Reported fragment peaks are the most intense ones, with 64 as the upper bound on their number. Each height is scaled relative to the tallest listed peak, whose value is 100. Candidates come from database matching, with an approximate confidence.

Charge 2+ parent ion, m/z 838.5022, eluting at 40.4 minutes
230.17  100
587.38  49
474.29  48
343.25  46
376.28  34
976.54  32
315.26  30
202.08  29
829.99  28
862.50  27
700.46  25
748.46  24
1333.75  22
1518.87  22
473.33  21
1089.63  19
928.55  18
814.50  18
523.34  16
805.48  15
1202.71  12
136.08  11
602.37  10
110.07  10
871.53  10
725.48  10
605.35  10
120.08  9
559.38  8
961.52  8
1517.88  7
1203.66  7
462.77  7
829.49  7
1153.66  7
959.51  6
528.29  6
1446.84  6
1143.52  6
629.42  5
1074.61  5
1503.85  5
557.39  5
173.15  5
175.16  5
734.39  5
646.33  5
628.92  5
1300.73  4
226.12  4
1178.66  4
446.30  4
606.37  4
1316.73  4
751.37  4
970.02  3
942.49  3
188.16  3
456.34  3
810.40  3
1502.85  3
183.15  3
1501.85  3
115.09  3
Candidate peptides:
- [+229.1629]-IMLLNGGPQFK[+229.1629] | 0.99
Modifications: a TMT 6/10/11-plex tag on the N-terminus and a TMT 6/10/11-plex tag on K11
Chemical formula: C72[13C]8H132N16[15N]2O18S
Error: +0.1 ppm
Backbone bonds with an ion: 9 of 10
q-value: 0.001
From protein: VOC family protein (EU348_09785, A0A411DMD6)
Position in protein: 47-57
Residues whose order the peaks leave open: P8-Q9
Assigned peaks: 120.08 (F immonium), 226.12 (internal PQ), 230.17 (intact tag), 315.26 (a1+), 343.25 (b1+), 376.28 (y1+), 446.30 (a2+), 474.29 (b2+), 523.34 (y2+), 559.38 (a3+), 587.38 (b3+), 700.46 (b4+), 748.46 (y4+), 805.48 (y5+), 814.50 (b5+), 829.49 (parent-H2O++), 829.99 (parent-NH3++), 862.50 (y6+), 871.53 (b6+), 928.55 (b7+), 959.51 (y7-NH3+), 976.54 (y7+), 1089.63 (y8+), 1153.66 (b9+), 1202.71 (y9+), 1300.73 (b10+), 1316.73 (y10-NH3+), 1333.75 (y10+)

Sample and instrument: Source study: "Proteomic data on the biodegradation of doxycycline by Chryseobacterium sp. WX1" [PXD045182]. Origin (species): Chryseobacterium sp. P567. Recorded for this sample: strain: WX1; material: cells; time: 24 h; medium: doxycycline degradation medium. Digestion enzyme: trypsin. Setup: Orbitrap Exploris 480, HCD.